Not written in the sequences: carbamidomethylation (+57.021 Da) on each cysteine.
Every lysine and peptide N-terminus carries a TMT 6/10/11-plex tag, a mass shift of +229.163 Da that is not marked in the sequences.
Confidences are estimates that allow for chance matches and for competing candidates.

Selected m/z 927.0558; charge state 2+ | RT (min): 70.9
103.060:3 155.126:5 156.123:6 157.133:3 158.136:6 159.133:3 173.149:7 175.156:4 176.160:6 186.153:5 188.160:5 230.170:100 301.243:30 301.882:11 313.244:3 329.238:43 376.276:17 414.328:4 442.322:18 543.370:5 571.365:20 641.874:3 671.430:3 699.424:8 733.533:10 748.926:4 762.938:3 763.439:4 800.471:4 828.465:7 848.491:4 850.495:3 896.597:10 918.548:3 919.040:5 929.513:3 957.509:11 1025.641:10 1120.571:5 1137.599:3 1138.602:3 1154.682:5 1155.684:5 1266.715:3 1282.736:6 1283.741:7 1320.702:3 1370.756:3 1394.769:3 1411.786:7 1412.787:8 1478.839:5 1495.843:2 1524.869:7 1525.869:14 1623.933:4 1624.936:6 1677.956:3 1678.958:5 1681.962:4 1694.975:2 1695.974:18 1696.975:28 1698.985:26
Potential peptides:
* VLEQEEYKK (prob. 99%)
Molecular formula: C76[13C]12H144N15[15N]3O24; Calculated monoisotopic mass: 1852.0914 Da; Precursor error: +3.0 ppm; Bonds covered: 8 of 8; Precursor neutral mass: 1852.097 Da; Specificity: one end was not made by the enzyme
Ion assignments:
103.060 3 ?
155.126 5 ?
156.123 6 ?
157.133 3 ?
158.136 6 ?
159.133 3 ?
173.149 7 ?
175.156 4 ?
176.160 6 ?
186.153 5 ?
188.160 5 ?
230.170 100 tag ion
301.243 30 a(1)
301.882 11 ?
313.244 3 ?
329.238 43 b(1)
376.276 17 y(1)
414.328 4 a(2)
442.322 18 b(2)
543.370 5 a(3)
571.365 20 b(3)
641.874 3 y(6)++
671.430 3 a(4)
699.424 8 b(4)
733.533 10 y(2)
748.926 4 ?
762.938 3 y(8)++
763.439 4 y(8)++ 13C
800.471 4 a(5)
828.465 7 b(5)
848.491 4 ?
850.495 3 ?
896.597 10 y(3)
918.548 3 ?
919.040 5 ?
929.513 3 a(6)
957.509 11 b(6)
1025.641 10 y(4)
1120.571 5 b(7)
1137.599 3 ?
1138.602 3 ?
1154.682 5 y(5)
1155.684 5 y(5) 13C
1266.715 3 ?
1282.736 6 y(6)
1283.741 7 y(6) 13C
1320.702 3 ?
1370.756 3 ?
1394.769 3 y(7)-NH3
1411.786 7 y(7)
1412.787 8 y(7) 13C
1478.839 5 ?
1495.843 2 ?
1524.869 7 y(8)
1525.869 14 ?
1623.933 4 ?
1624.936 6 ?
1677.956 3 ?
1678.958 5 ?
1681.962 4 ?
1694.975 2 ?
1695.974 18 ?
1696.975 28 ?
1698.985 26 ?

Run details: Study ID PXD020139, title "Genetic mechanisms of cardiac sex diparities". Source organism: Mus musculus. Sample details: material: heart; mixed conditions: sexes and strains or genotypes in one TMT set; fraction: 3. Digest: trypsin. The mass spectrometer used was Q Exactive HF, with HCD as the fragmentation method.